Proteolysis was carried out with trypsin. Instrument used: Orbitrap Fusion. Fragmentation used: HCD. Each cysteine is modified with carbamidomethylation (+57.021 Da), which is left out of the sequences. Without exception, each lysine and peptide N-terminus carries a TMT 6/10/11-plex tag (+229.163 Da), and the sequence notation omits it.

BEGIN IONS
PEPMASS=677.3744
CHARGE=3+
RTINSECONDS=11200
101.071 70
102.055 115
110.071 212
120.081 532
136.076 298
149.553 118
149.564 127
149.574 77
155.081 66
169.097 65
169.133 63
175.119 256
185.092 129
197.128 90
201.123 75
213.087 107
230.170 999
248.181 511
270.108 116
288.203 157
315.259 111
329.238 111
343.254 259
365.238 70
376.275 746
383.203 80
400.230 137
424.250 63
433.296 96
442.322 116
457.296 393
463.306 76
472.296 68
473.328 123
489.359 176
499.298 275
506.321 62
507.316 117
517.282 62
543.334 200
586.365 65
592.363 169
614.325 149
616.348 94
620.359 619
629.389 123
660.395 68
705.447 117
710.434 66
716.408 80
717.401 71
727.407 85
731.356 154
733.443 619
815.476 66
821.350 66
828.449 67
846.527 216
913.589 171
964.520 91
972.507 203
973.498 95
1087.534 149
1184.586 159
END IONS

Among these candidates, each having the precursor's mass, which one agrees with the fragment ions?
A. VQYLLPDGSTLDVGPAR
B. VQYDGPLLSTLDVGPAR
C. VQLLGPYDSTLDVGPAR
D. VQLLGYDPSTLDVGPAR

(A)
Matched b and y ion counts: 14 for A, 9 for B, 8 for C and 8 for D.

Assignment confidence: 99%
Ion assignments: 175.119 y1 | 400.230 y4 | 499.298 y5 | 614.325 y6 | 727.407 y7 | 828.449 y8 | 972.507 y10 | 1087.534 y11 | 1184.586 y12 | 329.238 b1 | 457.296 b2 | 620.359 b3 | 733.443 b4 | 846.527 b5 | 383.203 y4-NH3 | 592.363 a3 | 705.447 a4 | 270.108 internal PDG | 101.071 imm. Q | 136.076 imm. Y | 230.170 intact tag